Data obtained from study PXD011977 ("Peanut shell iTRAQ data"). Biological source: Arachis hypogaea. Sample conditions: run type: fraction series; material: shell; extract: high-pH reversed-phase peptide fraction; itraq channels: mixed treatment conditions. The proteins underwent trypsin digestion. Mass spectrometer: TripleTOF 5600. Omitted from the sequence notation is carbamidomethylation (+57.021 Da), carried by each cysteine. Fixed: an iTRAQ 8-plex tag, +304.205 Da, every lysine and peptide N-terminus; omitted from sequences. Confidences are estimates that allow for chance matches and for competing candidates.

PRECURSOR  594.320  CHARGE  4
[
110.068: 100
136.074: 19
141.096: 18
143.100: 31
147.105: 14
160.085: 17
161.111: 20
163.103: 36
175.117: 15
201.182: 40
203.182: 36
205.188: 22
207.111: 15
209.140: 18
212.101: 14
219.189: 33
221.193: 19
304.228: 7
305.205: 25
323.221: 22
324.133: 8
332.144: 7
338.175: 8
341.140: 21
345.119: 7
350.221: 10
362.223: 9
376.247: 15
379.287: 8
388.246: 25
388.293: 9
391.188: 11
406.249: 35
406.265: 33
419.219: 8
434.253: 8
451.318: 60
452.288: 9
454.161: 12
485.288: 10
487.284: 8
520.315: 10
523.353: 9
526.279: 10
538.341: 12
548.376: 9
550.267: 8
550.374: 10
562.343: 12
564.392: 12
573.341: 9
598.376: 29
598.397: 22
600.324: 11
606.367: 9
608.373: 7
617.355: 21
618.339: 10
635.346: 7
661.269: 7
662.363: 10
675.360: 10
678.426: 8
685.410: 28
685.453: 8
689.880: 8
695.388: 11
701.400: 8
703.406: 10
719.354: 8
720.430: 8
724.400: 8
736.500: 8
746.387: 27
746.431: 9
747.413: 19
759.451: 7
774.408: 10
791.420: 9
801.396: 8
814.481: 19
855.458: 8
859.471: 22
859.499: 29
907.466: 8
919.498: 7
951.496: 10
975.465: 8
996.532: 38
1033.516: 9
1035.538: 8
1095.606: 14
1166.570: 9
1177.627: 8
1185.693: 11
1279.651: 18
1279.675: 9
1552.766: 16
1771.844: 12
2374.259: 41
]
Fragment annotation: 451.32: y(1) | 598.38: y(2) | 685.41: y(3) | 526.28: y(7)²⁺ | 1166.57: y(8) | 1279.65: y(9) | 689.88: y(10)²⁺ | 406.27: b(1) | 617.36: b(3) | 746.39: b(4) | 859.47: b(5) | 996.53: b(6) | 1095.61: b(7) | 662.36: b(9)²⁺ | 1552.77: b(12) | 919.50: y(5)-H2O | 600.32: b(3)-NH3 | 2374.26: precursor
Candidate: TPNELHVIDGGDHSFK, probability 99%
Modifications: only the fixed ones
Formula: C91[13C]14H164N28[15N]2O32
Explained intensity: 25%
Backbone bonds with an ion: 12 of 15
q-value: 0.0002
Observed mass: 2373.251 Da
Residues whose order the peaks leave open: P2-N3, G10-D12